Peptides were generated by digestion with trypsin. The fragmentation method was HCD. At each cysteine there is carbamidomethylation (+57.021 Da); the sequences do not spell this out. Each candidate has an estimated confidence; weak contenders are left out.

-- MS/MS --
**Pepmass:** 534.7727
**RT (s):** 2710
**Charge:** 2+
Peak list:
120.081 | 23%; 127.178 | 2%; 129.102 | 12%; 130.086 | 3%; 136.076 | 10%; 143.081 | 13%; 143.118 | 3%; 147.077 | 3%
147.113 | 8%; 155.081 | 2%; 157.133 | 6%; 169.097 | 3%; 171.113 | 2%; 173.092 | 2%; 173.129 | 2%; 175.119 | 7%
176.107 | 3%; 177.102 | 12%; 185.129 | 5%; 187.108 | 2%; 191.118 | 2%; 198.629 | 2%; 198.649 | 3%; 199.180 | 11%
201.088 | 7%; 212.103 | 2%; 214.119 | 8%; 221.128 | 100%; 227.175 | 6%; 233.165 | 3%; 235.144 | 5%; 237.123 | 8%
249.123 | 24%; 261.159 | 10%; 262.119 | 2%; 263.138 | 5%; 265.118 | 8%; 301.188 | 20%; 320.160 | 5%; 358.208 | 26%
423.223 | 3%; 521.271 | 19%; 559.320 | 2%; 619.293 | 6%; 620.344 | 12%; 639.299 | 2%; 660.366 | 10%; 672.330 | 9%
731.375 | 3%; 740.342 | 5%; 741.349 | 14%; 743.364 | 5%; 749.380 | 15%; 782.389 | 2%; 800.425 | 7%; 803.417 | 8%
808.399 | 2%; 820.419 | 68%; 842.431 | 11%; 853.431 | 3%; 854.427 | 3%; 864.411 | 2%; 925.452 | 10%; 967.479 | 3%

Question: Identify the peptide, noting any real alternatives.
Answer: TFAEVYGPGK
How sure: confident, 99%

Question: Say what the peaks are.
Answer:
m/z 221.128: a2
m/z 820.419: y8
m/z 358.208: y4
m/z 249.123: b2
m/z 120.081: imm F
m/z 301.188: y3
m/z 521.271: y5
m/z 749.380: y7
m/z 129.102: y1-18
m/z 620.344: y6
m/z 136.076: imm Y
m/z 147.113: y1
m/z 201.088: int. AE
m/z 235.144: int. VY-28
m/z 263.138: int. VY
m/z 320.160: b3
m/z 967.479: y9
m/z 731.375: y7-18
m/z 130.086: y1-17
m/z 155.081: int. GP
m/z 173.092: int. AE-28
m/z 187.108: y2-17
m/z 212.103: int. GPG

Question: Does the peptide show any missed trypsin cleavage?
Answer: The peptide contains none.

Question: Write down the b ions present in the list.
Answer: b2 and b3.